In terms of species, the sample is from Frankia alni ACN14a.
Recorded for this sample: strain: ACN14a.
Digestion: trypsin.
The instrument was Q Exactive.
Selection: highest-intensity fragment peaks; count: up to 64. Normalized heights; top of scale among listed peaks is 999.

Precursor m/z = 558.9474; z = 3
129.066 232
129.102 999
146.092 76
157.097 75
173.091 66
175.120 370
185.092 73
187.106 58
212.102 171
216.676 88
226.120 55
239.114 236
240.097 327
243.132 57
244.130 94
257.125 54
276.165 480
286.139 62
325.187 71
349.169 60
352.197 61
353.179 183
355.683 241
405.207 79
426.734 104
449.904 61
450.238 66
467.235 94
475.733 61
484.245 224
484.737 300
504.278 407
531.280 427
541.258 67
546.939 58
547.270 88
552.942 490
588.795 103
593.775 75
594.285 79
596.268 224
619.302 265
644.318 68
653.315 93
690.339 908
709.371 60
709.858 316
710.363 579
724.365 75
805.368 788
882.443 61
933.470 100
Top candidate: QQLEDKKN[Deamidated]ADVETR
Conf.: 0.99
Next best: none in contention
Modified residues: deamidation on N8; Error: -1.0 ppm; Bond coverage: 12 of 13; Source protein: DNA-directed RNA polymerase subunit beta' (rpoC, Q0RRS9); Species: Frankia alni; Order taken from the database: none
Annotation: 175.12: y1, 276.17: y2, 405.21: y3, 504.28: y4, 619.30: y5, 690.34: y6, 805.37: y7, 933.47: y8, 467.24: y8++, 531.28: y9++, 588.80: y10++, 653.32: y11++, 709.86: y12++, 257.13: b2, 244.13: y4-NH3++, 644.32: y11-H2O++, 239.11: b2-H2O, 240.10: b2-NH3, 352.20: b3-H2O, 353.18: b3-NH3, 596.27: b5-H2O, 724.37: b6-H2O, 426.73: b7-H2O++, 484.25: b8-H2O++, 484.74: b8-NH3++, 552.94: prec-H2O+++, 243.13: int LE, 286.14: int ADV